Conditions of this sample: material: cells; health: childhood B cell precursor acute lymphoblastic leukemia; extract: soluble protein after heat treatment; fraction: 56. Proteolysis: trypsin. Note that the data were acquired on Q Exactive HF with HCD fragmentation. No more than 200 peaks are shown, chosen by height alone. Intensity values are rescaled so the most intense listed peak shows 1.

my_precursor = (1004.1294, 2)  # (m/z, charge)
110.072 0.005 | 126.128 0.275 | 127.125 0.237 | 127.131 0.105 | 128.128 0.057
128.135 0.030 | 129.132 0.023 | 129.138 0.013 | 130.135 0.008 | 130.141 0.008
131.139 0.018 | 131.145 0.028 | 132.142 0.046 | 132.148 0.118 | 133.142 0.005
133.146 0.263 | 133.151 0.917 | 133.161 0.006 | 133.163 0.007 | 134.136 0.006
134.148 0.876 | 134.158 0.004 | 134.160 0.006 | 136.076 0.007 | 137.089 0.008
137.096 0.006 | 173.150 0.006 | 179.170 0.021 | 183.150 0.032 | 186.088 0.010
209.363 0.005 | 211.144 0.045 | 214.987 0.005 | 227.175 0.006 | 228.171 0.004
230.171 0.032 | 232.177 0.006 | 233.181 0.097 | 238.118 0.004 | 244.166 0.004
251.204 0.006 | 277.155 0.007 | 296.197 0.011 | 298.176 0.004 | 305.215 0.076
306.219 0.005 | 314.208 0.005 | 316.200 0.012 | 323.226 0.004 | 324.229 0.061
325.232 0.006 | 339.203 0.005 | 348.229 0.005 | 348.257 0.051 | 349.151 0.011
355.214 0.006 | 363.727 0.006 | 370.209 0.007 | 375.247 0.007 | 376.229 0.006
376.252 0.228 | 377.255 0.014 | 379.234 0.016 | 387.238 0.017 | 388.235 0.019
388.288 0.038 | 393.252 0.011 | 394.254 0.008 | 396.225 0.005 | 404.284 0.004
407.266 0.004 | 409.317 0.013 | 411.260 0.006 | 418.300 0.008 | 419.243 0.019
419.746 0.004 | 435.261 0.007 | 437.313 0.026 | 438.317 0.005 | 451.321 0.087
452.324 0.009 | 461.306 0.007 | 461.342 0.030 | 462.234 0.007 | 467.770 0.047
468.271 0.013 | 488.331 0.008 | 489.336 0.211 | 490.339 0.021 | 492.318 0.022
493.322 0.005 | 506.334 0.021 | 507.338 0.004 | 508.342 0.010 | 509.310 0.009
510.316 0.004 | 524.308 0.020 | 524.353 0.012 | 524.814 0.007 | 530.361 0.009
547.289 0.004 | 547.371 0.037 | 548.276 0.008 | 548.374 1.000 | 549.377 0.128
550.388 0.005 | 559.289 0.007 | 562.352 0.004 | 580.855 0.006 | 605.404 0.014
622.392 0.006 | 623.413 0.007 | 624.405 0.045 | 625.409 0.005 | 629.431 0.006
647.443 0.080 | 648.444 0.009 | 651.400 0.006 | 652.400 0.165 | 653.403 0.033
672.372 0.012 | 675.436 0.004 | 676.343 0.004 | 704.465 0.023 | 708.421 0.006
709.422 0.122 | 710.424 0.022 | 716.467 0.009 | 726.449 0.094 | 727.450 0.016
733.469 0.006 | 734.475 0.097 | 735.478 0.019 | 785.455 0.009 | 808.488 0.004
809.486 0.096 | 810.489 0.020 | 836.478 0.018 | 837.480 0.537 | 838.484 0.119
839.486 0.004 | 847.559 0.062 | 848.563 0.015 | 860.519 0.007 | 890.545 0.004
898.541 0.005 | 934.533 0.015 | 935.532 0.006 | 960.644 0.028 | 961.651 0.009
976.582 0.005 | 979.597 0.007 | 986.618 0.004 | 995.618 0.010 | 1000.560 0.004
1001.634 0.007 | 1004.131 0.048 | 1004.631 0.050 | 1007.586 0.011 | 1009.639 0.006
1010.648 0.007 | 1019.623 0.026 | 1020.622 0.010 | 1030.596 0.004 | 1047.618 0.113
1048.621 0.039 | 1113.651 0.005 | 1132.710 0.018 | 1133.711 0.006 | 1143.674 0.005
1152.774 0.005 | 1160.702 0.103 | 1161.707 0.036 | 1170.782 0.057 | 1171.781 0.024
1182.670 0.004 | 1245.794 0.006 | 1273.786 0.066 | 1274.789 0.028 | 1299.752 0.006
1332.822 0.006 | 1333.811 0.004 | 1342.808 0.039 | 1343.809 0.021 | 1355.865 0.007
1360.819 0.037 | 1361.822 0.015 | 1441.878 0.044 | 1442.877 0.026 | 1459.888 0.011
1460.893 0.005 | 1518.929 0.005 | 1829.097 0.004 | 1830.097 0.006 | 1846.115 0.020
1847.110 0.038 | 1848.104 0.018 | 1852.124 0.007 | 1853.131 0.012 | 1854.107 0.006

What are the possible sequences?
[+304.2071]-ALYGQPLLLSVPK[+304.2071] 99%

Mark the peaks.
| m/z | ion |
|---|---|
| 451.321 | y1 |
| 548.374 | y2 |
| 647.443 | y3 |
| 734.475 | y4 |
| 847.559 | y5 |
| 960.644 | y6 |
| 1170.782 | y8 |
| 1355.865 | y10 |
| 1518.929 | y11 |
| 376.252 | b1 |
| 489.336 | b2 |
| 652.400 | b3 |
| 709.422 | b4 |
| 837.480 | b5 |
| 934.533 | b6 |
| 1047.618 | b7 |
| 1160.702 | b8 |
| 1273.786 | b9 |
| 1360.819 | b10 |
| 1459.888 | b11 |
| 530.361 | y2-H2O |
| 629.431 | y3-H2O |
| 716.467 | y4-H2O |
| 1152.774 | y8-H2O |
| 1030.596 | b7-NH3 |
| 1143.674 | b8-NH3 |
| 1342.808 | b10-H2O |
| 1441.878 | b11-H2O |
| 348.257 | a1 |
| 461.342 | a2 |
| 624.405 | a3 |
| 809.486 | a5 |
| 1019.623 | a7 |
| 1132.710 | a8 |
| 1245.794 | a9 |
| 1332.822 | a10 |
| 995.618 | precursor-NH3^2 |
| 1004.131 | precursor^2 |
| 183.150 | int. PL-CO |
| 186.088 | int. GQ |
| 211.144 | int. PL |
| 227.175 | int. LL |
| 277.155 | int. LY |
| 296.197 | int. LLS-H2O |
| 314.208 | int. LLS |
| 324.229 | int. PLL |
| 339.203 | int. QPL |
| 349.151 | int. YGQ |
| 396.225 | int. GQPL |
| 437.313 | int. PLLL |
| 462.234 | int. LYGQ |
| 623.413 | int. PLLLSV |
| 136.076 | imm Y |
| 305.215 | whole tag |
| 126.128 | tag reporter |
| 127.125 | tag reporter |
| 127.131 | tag reporter |
| 128.128 | tag reporter |
| 128.135 | tag reporter |
| 129.132 | tag reporter |
| 129.138 | tag reporter |
| 130.135 | tag reporter |
| 130.141 | tag reporter |
| 131.139 | tag reporter |
| 131.145 | tag reporter |
| 132.142 | tag reporter |
| 132.148 | tag reporter |
| 133.142 | tag reporter |
| 133.146 | tag reporter |
| 133.151 | tag reporter |
| 134.148 | tag reporter |
| 134.158 | tag reporter |
| 134.160 | tag reporter |
| 306.219 | whole tag+i |
| 325.232 | int. PLL+i |
| 377.255 | b1+i |
| 438.317 | int. PLLL+i |
| 452.324 | y1+i |
| 490.339 | b2+i |
| 549.377 | y2+i |
| 625.409 | a3+i |
| 648.444 | y3+i |
| 653.403 | b3+i |
| 710.424 | b4+i |
| 735.478 | y4+i |
| 810.489 | a5+i |
| 838.484 | b5+i |
| 839.486 | b5+2i |
| 848.563 | y5+i |
| 935.532 | b6+i |
| 961.651 | y6+i |
| 1004.631 | precursor^2+i |
| 1020.622 | a7+i |
| 1048.621 | b7+i |
| 1133.711 | a8+i |
| 1161.707 | b8+i |
| 1171.781 | y8+i |
| 1274.789 | b9+i |
| 1343.809 | b10-H2O+i |
| 1361.822 | b10+i |
| 1442.877 | b11-H2O+i |
| 1460.893 | b11+i |

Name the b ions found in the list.
b1, b2, b3, b4, b5, b6, b7, b8, b9, b10 and b11.

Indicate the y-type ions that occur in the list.
y1, y2, y3, y4, y5, y6, y8, y10 and y11.

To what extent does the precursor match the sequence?
Error +0.9 ppm vs. calculated m/z 1004.1285.

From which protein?
Ubiquitin carboxyl-terminal hydrolase 4 (USP4, Q13107), residues 599 to 611.